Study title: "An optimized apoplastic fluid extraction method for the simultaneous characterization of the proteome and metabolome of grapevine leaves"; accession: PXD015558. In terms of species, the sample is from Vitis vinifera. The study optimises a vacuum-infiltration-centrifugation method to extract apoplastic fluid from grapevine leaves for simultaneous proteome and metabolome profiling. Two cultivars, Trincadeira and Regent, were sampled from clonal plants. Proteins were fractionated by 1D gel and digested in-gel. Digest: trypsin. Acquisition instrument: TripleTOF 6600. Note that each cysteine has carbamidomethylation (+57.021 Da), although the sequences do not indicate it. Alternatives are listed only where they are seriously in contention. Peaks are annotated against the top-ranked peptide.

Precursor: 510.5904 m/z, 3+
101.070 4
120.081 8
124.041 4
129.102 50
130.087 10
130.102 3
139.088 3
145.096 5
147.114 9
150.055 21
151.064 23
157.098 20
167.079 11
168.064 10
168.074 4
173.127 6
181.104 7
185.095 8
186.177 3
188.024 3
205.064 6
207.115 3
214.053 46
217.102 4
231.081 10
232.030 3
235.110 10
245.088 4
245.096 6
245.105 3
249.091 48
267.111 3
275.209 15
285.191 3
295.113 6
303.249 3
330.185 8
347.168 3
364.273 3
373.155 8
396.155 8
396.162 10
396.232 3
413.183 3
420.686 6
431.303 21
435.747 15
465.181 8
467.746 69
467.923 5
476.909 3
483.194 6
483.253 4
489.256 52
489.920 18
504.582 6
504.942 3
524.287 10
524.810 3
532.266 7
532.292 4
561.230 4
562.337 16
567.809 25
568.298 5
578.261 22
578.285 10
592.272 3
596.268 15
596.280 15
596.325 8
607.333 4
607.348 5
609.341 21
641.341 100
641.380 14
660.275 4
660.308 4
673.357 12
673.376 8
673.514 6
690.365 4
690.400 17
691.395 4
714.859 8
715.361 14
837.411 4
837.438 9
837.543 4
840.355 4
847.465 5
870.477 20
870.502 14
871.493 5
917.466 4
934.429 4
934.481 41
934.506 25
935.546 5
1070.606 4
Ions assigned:
  147.114 y1
  275.209 y2
  431.303 y4
  562.337 y5
  690.400 y6
  837.438 y7
  934.481 y8
  467.746 y8(2+)
  524.287 y9(2+)
  567.809 y10(2+)
  641.341 y11(2+)
  714.859 y12(2+)
  476.909 y12(3+)
  249.091 b2
  396.162 b3
  483.194 b4
  596.280 b5
  840.355 b7
  129.102 y1-H2O
  130.087 y1-NH3
  673.376 y6-NH3
  870.502 y8-CH4SO
  917.466 y8-NH3
  435.747 y8-CH4SO(2+)
  1070.606 y10-CH4SO
  609.341 y11-CH4SO(2+)
  185.095 b2-CH4SO
  231.081 b2-H2O
  465.181 b4-H2O
  578.261 b5-H2O
  489.256 precursor-CH4SO(3+)
  504.582 precursor-H2O(3+)
  157.098 internal GV
  207.115 internal FS-CO
  217.102 internal PM[+15.9949]-CO
  235.110 internal FS
  245.096 internal PM[+15.9949]
  285.191 internal GVK
  295.113 internal M[+15.9949]F
  373.155 internal PM[+15.9949]Q
  101.070 immonium Q
  120.081 immonium F
  130.102 y1-H2O isotope
  691.395 y6 isotope
  871.493 y8-CH4SO isotope
Plausible peptides:
#1 TM[+15.9949]FSLPM[+15.9949]QMGVKK | 99%
Modifications: oxidation on M2 and oxidation on M7 | Monoisotopic mass: 1528.7452 Da | Error: +2.7 ppm | Intensity explained: 64% | Cleavages seen: 11 of 12 | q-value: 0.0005 | Neutral mass: 1528.749 Da | Order not fixed by the main ion series: G10-V11